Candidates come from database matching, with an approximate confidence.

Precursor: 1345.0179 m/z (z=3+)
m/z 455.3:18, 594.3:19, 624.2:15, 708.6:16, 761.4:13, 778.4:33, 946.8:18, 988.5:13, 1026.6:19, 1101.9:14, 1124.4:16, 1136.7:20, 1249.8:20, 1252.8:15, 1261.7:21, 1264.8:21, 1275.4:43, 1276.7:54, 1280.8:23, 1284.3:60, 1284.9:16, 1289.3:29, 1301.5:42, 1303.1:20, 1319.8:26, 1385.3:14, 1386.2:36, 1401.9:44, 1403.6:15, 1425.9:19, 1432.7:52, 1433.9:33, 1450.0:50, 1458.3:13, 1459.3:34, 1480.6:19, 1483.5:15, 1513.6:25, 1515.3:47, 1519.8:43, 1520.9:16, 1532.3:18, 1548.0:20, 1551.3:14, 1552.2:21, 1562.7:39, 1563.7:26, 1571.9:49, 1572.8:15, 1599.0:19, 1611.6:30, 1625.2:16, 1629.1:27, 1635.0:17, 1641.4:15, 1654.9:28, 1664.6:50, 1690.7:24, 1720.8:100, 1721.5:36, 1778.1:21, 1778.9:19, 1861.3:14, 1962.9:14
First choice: SFQETWLILNSFPKPIIGAISGNSPAGGC[Carbamidomethyl]VLALGC[Carbamidomethyl]DSR 90%
Mods: carbamidomethylation on C29 and carbamidomethylation on C35; Precursor mass error: +2.0 ppm; Share of listed intensity explained: 34%; Cleavages seen: 9 of 37; Protein: Enoyl-CoA delta isomerase 1, mitochondrial (Tb04.3M17.150, Q584L4); Residues: 214-251; Taxon: Trypanosoma brucei; Precursor neutral mass: 4032.032 Da; Order not shown by the fragments: S1-L9, N10-S11, P13-S21, G22-N23, P25-A26, G27-L31, A32-L33, G34-R38
Peak identities:
- 594.3: y5
- 778.4: y7
- 1264.8: y12
- 1432.7: y14
- 1519.8: y15
- 1690.7: y17
- 1284.3: y26^2
- 1458.3: y29^2
- 1319.8: b11
- 1301.5: b24^2
- 1385.3: b26^2
- 1275.4: y26-18^2
- 988.5: b8-17
- 1513.6: b29-18^2
- 1654.9: b32-18^2
- 761.4: b6-18 or y7-17
- 1720.8: y33^2 or b33^2
- 1520.9: y15 13C

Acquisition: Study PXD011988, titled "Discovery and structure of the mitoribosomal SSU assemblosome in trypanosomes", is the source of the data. Origin (species): Trypanosoma brucei brucei TREU927. The sample: strain: TREU927; material: affinity-purified mitoribosomal small subunit assembly intermediate. Protease for the digest: trypsin. Spectra were acquired on LTQ Orbitrap Elite. Fragment tolerance: 0.5 m/z.